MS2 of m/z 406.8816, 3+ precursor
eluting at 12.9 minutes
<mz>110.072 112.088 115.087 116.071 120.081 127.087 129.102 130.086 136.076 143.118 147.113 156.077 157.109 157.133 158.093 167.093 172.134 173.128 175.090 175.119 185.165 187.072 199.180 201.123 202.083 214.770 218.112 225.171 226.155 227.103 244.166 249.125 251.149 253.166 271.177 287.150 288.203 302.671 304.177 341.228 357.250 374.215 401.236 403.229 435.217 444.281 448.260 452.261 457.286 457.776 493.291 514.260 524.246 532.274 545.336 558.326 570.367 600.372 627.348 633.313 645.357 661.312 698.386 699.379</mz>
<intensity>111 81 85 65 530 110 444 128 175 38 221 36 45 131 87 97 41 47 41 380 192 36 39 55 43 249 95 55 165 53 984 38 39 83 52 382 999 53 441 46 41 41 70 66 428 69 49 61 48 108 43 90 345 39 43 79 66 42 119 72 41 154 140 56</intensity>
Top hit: FRMPENSIPK (99%)
Formula: C54H87N15O15S
Mass error: +0.2 ppm
Explained intensity: 48%
Backbone bonds with an ion: 8 of 9
Protein: Glutamate decarboxylase (LOC100831298, I1GNX4)
Protein positions: 32-41
Organism: Brachypodium distachyon
Precursor neutral mass: 1217.623 Da
Stretches of unproven order: F1-R2
Assignments: {"147.113": "y1", "244.166": "y2", "357.250": "y3", "444.281": "y4", "558.326": "y5", "304.177": "b2", "435.217": "b3", "218.112": "b3(2+)", "532.274": "b4", "661.312": "b5", "129.102": "y1-H2O", "130.086": "y1-NH3", "226.155": "y2-H2O", "287.150": "b2-NH3", "514.260": "b4-H2O", "633.313": "a5", "112.088": "R-NH3 immonium", "120.081": "F immonium"}

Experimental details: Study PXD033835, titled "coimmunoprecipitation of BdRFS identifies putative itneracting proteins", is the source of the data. Organism of origin: Brachypodium distachyon. Experimental condition: material: leaf; health: healthy; extract: co-immunoprecipitation eluate, in-gel trypsin digest. Cleaved with trypsin. Instrument and fragmentation method: Q Exactive HF, HCD.